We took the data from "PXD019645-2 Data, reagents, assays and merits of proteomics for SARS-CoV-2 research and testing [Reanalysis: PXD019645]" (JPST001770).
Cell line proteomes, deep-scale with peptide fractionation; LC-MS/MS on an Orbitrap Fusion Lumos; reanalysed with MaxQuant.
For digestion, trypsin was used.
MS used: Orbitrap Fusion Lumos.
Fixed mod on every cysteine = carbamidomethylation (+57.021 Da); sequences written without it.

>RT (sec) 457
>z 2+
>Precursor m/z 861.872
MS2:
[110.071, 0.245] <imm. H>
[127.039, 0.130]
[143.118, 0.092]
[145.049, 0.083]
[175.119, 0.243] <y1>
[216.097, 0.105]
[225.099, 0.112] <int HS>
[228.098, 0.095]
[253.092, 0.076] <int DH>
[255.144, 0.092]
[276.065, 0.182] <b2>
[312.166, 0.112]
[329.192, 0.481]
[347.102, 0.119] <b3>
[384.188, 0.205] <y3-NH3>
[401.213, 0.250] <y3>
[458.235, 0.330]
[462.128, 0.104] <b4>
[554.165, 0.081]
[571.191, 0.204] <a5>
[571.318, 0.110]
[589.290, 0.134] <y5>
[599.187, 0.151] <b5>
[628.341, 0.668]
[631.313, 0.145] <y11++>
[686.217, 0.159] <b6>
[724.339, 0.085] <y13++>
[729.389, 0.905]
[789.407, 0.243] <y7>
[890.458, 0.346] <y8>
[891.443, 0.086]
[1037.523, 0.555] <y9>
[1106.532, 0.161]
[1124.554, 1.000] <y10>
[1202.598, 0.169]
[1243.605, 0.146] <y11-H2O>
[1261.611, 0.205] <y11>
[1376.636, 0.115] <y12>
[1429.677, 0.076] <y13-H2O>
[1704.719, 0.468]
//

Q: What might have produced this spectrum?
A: CDADHSFTSLSTPER (almost certain)

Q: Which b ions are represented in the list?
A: b2, b3, b4, b5 and b6.